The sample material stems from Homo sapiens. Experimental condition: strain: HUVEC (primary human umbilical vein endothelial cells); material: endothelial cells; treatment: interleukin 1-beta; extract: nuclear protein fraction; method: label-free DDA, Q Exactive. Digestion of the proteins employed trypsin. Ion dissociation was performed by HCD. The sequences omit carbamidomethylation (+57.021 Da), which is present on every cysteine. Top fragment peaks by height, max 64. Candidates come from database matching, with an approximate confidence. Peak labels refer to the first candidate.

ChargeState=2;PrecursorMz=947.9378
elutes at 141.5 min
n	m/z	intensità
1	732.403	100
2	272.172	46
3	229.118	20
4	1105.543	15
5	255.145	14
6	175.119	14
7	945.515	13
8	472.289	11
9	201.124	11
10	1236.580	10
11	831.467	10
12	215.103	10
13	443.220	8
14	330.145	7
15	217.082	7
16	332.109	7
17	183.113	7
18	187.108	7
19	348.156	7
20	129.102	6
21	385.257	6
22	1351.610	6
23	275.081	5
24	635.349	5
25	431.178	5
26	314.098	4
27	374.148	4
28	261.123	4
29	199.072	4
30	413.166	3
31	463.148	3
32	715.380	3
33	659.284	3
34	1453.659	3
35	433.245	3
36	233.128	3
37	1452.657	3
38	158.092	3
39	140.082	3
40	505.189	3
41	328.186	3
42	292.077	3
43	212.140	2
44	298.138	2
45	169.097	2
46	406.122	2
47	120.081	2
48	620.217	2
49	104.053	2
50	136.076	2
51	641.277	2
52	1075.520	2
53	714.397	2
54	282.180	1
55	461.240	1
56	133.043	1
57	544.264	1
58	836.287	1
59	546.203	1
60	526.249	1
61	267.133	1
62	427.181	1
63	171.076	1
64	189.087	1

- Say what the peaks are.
  104.053 = Imm-M; 133.043 = Imm-C(cam); 136.076 = Imm-Y; 158.092 = y1-NH3; 175.119 = y1; 187.108 = internal DV-CO; 189.087 = internal DT-CO; 199.072 = internal DT-H2O; 201.124 = a2; 215.103 = internal DV; 217.082 = internal DT; 229.118 = b2; 233.128 = internal PY-CO; 255.145 = y2-NH3; 261.123 = internal PY; 272.172 = y2; 275.081 = internal CN; 292.077 = internal MC; 314.098 = internal DTD-H2O; 328.186 = b3; 330.145 = internal PYS-H2O; 332.109 = internal DTD; 348.156 = internal PYS; 374.148 = internal CNV; 385.257 = y3; 406.122 = internal MCN; 431.178 = internal DVDT; 461.240 = internal PYSI; 463.148 = internal DTDM; 472.289 = y4; 505.189 = internal MCNV; 526.249 = b5-H2O; 544.264 = b5; 635.349 = y5; 641.277 = b6-H2O; 659.284 = b6; 714.397 = y6-H2O; 715.380 = y6-NH3; 732.403 = y6; 831.467 = y7; 945.515 = y8; 1105.543 = y9; 1236.580 = y10; 1351.610 = y11; 1452.657 = y12; 1453.659 = y12 13C

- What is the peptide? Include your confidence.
  LDVDTDMCNVPYSIPR [0.99]